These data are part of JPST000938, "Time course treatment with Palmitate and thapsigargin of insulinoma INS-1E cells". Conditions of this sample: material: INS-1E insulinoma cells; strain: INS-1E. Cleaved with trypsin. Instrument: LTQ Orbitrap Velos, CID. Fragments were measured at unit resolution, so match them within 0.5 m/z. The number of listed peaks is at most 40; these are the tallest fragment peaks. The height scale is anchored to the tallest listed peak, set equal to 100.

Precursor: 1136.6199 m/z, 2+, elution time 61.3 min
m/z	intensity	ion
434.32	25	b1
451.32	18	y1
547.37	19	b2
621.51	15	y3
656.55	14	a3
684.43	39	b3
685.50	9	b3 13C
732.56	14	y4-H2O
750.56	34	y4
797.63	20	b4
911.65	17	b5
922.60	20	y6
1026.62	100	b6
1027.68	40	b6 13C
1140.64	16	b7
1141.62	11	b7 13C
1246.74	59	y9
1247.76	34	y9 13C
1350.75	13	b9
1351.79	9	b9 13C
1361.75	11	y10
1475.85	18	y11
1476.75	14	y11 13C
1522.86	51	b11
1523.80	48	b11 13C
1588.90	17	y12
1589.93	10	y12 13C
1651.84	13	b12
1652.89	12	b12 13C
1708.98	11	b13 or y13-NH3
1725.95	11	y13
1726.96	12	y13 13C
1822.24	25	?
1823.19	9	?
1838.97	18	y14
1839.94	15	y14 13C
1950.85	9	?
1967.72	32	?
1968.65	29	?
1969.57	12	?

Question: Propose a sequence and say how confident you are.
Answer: [iTRAQ8plex]-ELHLNDNPLGDEGLK[iTRAQ8plex]
Conf.: very high, 99%

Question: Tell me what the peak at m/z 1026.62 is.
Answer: m/z 1026.62 = b6; the first 6 residues (ELHLND), charge 1+.

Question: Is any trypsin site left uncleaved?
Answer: The peptide contains none.

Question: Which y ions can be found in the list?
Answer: y1, y3, y4, y6, y9, y10, y11, y12, y13 and y14.